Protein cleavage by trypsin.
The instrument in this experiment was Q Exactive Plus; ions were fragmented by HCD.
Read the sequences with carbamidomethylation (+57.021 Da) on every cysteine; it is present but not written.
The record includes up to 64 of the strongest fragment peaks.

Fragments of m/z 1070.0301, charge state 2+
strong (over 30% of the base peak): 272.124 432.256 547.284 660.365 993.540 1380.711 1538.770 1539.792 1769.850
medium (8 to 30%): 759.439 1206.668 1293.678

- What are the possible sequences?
  1. DGVVTEGTSSNVYAVIN[+0.9840]GTVR 99%

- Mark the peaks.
  272.124 → b3
432.256 → y4
547.284 → y5
660.365 → y6
759.439 → y7
993.540 → y9
1206.668 → y11
1293.678 → y12
1380.711 → y13
1538.770 → y15

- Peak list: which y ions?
  y4, y5, y6, y7, y9, y11, y12, y13 and y15.